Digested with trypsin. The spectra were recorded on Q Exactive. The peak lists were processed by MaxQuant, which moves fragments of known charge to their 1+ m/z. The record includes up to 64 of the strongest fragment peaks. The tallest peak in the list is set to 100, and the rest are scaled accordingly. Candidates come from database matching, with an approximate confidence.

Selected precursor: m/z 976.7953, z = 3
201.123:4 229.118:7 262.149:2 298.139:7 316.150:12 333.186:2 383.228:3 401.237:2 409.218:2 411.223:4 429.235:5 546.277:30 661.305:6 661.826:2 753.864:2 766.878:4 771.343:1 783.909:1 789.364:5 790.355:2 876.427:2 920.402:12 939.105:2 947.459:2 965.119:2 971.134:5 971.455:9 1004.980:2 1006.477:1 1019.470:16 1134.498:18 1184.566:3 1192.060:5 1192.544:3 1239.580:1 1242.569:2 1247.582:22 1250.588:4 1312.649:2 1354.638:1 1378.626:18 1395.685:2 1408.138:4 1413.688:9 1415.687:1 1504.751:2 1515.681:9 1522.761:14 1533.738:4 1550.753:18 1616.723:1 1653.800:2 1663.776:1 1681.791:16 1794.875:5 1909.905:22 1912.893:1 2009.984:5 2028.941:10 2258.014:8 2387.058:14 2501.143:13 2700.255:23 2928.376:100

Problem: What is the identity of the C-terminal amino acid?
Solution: R = arginine.

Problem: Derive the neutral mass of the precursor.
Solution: 2927.364 Da; that is (m/z − 1.00728) times 3.

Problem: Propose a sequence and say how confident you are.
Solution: IDSLLENDRQQTHMLDVMQDHFSR
How sure: confident, 99%
Other candidates: -

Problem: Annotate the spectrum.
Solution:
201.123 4 a_2
229.118 7 b_2
262.149 2 y_2
298.139 7 b_3-H2O
316.150 12 b_3
333.186 2 ?
383.228 3 ?
401.237 2 a_4
409.218 2 y_3
411.223 4 b_4-H2O
429.235 5 b_4
546.277 30 y_4
661.305 6 y_5
661.826 2 ?
753.864 2 ?
766.878 4 b_13-H2O 2+
771.343 1 ?
783.909 1 ?
789.364 5 y_6
790.355 2 ?
876.427 2 ?
920.402 12 y_7
939.105 2 y_23 3+
947.459 2 ?
965.119 2 ?
971.134 5 ?
971.455 9 ?
1004.980 2 b_17 2+
1006.477 1 ?
1019.470 16 y_8
1134.498 18 y_9
1184.566 3 ?
1192.060 5 b_20 2+
1192.544 3 ?
1239.580 1 ?
1242.569 2 ?
1247.582 22 y_10
1250.588 4 ?
1312.649 2 b_11
1354.638 1 ?
1378.626 18 y_11
1395.685 2 b_12-H2O
1408.138 4 y_23 2+
1413.688 9 b_12
1415.687 1 ?
1504.751 2 ?
1515.681 9 y_12
1522.761 14 a_13
1533.738 4 b_13-NH3
1550.753 18 b_13
1616.723 1 y_13
1653.800 2 a_14
1663.776 1 b_14-H2O
1681.791 16 b_14
1794.875 5 b_15
1909.905 22 b_16
1912.893 1 ?
2009.984 5 ?
2028.941 10 y_16
2258.014 8 y_18
2387.058 14 y_19
2501.143 13 ?
2700.255 23 y_22
2928.376 100 prec